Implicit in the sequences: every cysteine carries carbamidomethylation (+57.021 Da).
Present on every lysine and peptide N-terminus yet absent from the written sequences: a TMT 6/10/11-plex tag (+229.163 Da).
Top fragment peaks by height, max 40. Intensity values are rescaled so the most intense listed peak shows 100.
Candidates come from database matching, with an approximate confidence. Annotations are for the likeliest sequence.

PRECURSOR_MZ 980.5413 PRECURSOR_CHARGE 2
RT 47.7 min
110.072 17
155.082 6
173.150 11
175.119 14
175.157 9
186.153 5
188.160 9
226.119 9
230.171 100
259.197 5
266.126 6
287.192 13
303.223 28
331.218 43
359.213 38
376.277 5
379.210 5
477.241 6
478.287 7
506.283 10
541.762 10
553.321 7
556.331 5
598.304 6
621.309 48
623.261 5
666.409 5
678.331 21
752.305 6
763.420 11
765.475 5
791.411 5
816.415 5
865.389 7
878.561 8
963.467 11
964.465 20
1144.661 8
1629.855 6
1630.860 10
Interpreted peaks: 110.072 (imm. H), 175.119 (y1), 226.119 (internal PGA), 230.171 (whole tag), 303.223 (a1), 331.218 (b1), 379.210 (internal LHQ), 477.241 (b7++), 541.762 (b8++), 553.321 (y4), 556.331 (b4), 598.304 (b9++), 623.261 (internal PGAMEH), 666.409 (y5), 765.475 (y6), 816.415 (b6), 878.561 (y7), 1144.661 (y9), 1629.855 (y14), 1630.860 (y14 isotope)
Proposed peptide: TPGAMEHELVLHQLR
Estimated probability: 99%
Next best: n/a
Elemental formula: C83[13C]4H143N24[15N]O24S
Mass error: +6.0 ppm
Matched intensity: 54%
Backbone bonds with an ion: 9 of 14

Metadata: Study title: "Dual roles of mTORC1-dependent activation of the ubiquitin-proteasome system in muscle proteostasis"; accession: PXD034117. Sample origin: Mus musculus. Proteolysis: trypsin. Tandem mass spectra were obtained on Q Exactive HF.